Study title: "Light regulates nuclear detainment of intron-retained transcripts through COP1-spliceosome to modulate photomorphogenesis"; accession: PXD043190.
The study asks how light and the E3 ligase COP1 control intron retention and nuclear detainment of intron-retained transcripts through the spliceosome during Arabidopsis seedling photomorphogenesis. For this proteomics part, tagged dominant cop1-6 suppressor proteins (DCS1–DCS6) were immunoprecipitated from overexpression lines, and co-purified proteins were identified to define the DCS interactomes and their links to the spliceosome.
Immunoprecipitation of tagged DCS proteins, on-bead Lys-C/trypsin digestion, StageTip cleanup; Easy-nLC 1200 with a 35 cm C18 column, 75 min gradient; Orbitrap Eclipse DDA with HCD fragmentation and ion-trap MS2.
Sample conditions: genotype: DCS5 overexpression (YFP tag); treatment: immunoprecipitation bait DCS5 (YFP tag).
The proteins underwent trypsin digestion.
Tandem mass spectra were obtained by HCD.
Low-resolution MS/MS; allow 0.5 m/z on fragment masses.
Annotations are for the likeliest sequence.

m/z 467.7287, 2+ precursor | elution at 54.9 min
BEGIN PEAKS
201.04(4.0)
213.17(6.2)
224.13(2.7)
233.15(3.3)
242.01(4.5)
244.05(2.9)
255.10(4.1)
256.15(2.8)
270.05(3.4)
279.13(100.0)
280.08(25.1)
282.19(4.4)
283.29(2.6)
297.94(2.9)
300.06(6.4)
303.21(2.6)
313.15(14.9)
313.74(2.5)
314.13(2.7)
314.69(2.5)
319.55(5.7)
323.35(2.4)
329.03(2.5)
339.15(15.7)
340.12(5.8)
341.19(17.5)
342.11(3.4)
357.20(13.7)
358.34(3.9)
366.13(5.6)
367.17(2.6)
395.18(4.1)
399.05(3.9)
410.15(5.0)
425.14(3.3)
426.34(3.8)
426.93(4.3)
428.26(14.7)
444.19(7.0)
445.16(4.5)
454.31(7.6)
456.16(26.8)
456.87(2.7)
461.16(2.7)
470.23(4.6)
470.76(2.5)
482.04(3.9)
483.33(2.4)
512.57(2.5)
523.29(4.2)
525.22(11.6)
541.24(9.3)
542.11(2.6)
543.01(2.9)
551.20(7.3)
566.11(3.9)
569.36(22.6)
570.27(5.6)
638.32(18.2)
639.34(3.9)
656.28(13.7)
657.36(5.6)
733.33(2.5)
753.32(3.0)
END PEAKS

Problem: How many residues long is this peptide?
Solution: Number of residues: 9.

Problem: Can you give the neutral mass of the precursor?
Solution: Taking the proton mass 1.00728 off the m/z and then multiplying by 2 gives 933.443 Da.

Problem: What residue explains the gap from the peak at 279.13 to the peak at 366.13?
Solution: Here the gap is 87.00, a match for serine (S) with its residue mass of 87.03.

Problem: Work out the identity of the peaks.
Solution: 279.13 is y2; 282.19 is b3-H2O; 300.06 is b3; 339.15 is b4-H2O; 357.20 is b4; 358.34 is b4 isotope; 366.13 is y3; 456.16 is b5; 541.24 is a6; 569.36 is b6; 570.27 is b6 isotope; 638.32 is b7-H2O; 639.34 is b7-H2O isotope; 656.28 is b7; 657.36 is b7 isotope; 753.32 is b8

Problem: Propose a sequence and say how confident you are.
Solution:
1. DPSGVLSPY: 0.99

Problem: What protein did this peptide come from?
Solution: Cinnamyl alcohol dehydrogenase 4 (CAD4, P48523), residues 18 to 26; the same sequence is also encoded elsewhere (other genes: 1).

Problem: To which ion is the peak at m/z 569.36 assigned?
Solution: Assignment for m/z 569.36: b6, i.e. the first 6 residues (DPSGVL), charge 1+.

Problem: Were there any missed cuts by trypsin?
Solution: Count: 0.

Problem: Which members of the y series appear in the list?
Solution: y2 and y3.